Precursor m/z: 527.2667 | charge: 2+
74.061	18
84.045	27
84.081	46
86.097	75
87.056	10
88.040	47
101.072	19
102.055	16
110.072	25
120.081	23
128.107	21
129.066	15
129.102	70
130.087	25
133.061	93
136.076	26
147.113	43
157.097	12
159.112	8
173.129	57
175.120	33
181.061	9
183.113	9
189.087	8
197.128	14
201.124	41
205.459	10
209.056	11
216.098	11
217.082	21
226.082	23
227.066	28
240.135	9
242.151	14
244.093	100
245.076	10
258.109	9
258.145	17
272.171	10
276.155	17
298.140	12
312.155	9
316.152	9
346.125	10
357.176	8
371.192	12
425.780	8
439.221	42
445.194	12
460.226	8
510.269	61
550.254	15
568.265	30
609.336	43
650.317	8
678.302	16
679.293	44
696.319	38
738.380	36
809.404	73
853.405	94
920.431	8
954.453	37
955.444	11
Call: VTDEVATYR [99%]
Modified residues: none
Mass error: +4.7 ppm
Matched intensity: 34%
Backbone bonds with an ion: 6 of 8
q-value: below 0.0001
Protein: Terminal nucleotidyltransferase 4B (TENT4B, Q8NDF8)
Protein positions: 417-425
Protein's organism: Homo sapiens
Precursor neutral mass: 1052.519 Da
Order not shown by the fragments: A6-Y8
Ion assignments:
74.061 → imm T
84.045 → imm E-H2O
88.040 → imm D
102.055 → imm E
136.076 → imm Y
173.129 → a2
175.120 → y1
183.113 → b2-H2O
201.124 → b2
298.140 → b3-H2O
316.152 → b3
346.125 → int TDE
445.194 → b4
510.269 → y4
609.336 → y5
738.380 → y6
853.405 → y7
954.453 → y8

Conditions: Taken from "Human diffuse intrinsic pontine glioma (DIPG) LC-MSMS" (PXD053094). Derived from Homo sapiens. Sample conditions: material: anti-Flag immunoprecipitate from whole-cell lysate; extract: Flag affinity pull-down, SDS-PAGE gel bands. Digestion: trypsin. Data were collected with HCD fragmentation on Q Exactive HF.